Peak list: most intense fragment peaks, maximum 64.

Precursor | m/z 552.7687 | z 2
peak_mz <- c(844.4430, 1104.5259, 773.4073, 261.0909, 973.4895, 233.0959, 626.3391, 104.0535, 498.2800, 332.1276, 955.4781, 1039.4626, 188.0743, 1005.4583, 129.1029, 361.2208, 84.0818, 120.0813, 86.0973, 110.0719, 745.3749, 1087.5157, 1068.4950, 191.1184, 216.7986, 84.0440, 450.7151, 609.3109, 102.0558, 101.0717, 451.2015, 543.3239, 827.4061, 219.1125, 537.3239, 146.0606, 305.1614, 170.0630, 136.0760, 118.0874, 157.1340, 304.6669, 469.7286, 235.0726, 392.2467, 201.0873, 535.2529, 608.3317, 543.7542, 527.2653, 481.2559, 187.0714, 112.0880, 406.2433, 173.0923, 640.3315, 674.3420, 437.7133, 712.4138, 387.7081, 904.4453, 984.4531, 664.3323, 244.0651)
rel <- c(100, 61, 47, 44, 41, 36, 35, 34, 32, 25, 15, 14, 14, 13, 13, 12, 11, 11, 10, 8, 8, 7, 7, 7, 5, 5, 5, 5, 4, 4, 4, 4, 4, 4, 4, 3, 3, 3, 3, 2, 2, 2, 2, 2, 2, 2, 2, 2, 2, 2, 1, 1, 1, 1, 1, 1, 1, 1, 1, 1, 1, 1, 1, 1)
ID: MEAFQHRSV, 0.99
Modified residues: none
Formula: C47H73N15O14S
Precursor mass error: +4.2 ppm
Source protein: Signal transducer and activator of transcription 6 (STAT6, P42226)
Position in protein: 489-497
Peak identities:
  118.0874 y1
  361.2208 y3
  498.2800 y4
  626.3391 y5
  773.4073 y6
  844.4430 y7
  973.4895 y8
  261.0909 b2
  332.1276 b3
  450.7151 b7^2
  481.2559 y4-NH3
  608.3317 y5-H2O
  609.3109 y5-NH3
  304.6669 y5-H2O^2
  305.1614 y5-NH3^2
  955.4781 y8-H2O
  233.0959 a2
  1104.5259 precursor
  173.0923 int. EA-CO
  191.1184 int. AF-CO
  201.0873 int. EA
  219.1125 int. AF
  84.0440 imm. E-H2O
  101.0717 imm. Q
  102.0558 imm. E
  104.0535 imm. M
  110.0719 imm. H
  112.0880 imm. R-NH3
  120.0813 imm. F

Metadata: The biological source of the sample is Homo sapiens. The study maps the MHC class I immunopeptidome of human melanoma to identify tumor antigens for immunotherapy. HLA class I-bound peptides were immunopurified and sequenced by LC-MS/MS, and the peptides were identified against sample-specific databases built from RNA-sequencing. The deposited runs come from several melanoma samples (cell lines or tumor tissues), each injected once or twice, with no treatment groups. Sample conditions: extract: MHC class I immunoprecipitated peptides. No protease was added before measurement. MS used: orbitrap.